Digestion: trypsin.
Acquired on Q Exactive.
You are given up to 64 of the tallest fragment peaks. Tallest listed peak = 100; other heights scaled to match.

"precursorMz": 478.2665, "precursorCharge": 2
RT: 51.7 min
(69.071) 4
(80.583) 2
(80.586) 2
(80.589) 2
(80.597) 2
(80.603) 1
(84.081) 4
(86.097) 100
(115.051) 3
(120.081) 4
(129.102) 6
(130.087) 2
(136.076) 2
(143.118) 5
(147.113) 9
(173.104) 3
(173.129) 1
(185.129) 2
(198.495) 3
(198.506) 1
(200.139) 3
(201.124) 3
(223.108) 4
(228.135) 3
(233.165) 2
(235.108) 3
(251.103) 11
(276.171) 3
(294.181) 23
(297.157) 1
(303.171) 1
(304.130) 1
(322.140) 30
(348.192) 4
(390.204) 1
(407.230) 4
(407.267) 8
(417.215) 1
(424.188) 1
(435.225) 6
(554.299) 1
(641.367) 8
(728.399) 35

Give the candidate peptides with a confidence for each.
GGISYALFK
Chance of being right: 0.99

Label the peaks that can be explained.
84.08 -> K-17 immonium; 86.10 -> L/I immonium; 115.05 -> b2; 120.08 -> F immonium; 129.10 -> y1-18; 130.09 -> y1-17; 136.08 -> Y immonium; 147.11 -> y1; 173.13 -> internal IS-28; 185.13 -> internal AL; 200.14 -> a3; 201.12 -> internal IS; 223.11 -> internal SY-28; 228.14 -> b3; 235.11 -> internal YA; 251.10 -> internal SY; 276.17 -> y2-18; 294.18 -> y2; 297.16 -> b4-18; 304.13 -> internal SYA-18; 322.14 -> internal SYA; 348.19 -> internal YAL; 407.27 -> y3; 435.23 -> internal ISYA; 641.37 -> y5; 728.40 -> y6